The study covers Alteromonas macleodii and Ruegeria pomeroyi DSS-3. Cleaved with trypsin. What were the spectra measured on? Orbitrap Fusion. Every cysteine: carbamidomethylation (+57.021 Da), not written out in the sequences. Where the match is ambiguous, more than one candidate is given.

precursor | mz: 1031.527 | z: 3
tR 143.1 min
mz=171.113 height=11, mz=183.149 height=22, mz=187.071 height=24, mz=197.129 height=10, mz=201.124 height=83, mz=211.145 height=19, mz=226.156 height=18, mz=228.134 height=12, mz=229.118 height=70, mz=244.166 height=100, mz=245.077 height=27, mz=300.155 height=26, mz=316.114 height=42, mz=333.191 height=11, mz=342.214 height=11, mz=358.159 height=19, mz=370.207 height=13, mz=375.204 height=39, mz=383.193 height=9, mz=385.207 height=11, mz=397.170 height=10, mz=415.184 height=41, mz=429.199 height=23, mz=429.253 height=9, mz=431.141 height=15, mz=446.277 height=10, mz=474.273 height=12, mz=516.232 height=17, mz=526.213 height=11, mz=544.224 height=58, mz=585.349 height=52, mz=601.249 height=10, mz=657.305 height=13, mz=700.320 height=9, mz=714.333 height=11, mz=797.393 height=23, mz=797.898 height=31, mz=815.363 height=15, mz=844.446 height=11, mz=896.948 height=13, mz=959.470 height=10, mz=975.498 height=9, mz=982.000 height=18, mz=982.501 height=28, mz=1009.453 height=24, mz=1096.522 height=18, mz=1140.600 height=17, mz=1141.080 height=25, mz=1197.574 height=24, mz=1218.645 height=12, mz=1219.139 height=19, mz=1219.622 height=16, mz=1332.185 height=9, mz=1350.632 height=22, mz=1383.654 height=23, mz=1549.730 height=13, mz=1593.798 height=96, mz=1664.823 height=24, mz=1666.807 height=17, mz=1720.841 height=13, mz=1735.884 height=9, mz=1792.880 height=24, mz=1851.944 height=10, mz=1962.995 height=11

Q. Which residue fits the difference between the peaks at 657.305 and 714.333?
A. Peak-to-peak difference 57.028; matches glycine (G), residue mass 57.021.

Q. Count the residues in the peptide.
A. Number of residues: 29.

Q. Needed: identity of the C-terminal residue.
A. Lysine (K).

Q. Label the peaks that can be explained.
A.
- 171.113: int. IG
- 183.149: int. PI-CO
- 187.071: int. AD
- 201.124: a2
- 211.145: int. PI
- 226.156: y2-H2O
- 228.134: int. GLG
- 229.118: b2
- 244.166: y2
- 245.077: int. DE
- 300.155: b3
- 316.114: int. ADE
- 358.159: int. DEI
- 375.204: y3
- 397.170: b4-H2O
- 415.184: b4
- 429.199: int. IADE
- 516.232: a5
- 526.213: b5-H2O
- 544.224: b5
- 585.349: y5
- 657.305: b6
- 714.333: b7
- 797.393: y13^2+
- 797.898: y13^2+ M+1
- 844.446: y7
- 896.948: y16^2+
- 959.470: y8
- 982.000: y18^2+
- 982.501: y18^2+ M+1
- 1096.522: y9
- 1140.600: y21^2+
- 1197.574: y10
- 1218.645: y23^2+
- 1219.139: y23^2+ M+1
- 1383.654: y11
- 1593.798: y13
- 1664.823: y14
- 1735.884: y15
- 1792.880: y16
- 1962.995: y18

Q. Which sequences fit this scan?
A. DIADEIGVGFIGLGAAPIWTHDQMPLMPK
ID confidence: 0.99
Also possible: none in contention

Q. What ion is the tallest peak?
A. mz=244.166; ion=y2; description=the last 2 residues (PK), charge 1+

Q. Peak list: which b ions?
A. b2, b3, b4, b5, b6 and b7.

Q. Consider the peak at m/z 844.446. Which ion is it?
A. The signal at m/z 844.446 corresponds to y7, namely the last 7 residues (QMPLMPK), charge 1+.

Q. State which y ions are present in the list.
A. y2, y3, y5, y7, y8, y9, y10, y11, y13, y14, y15, y16, y18, y21 and y23.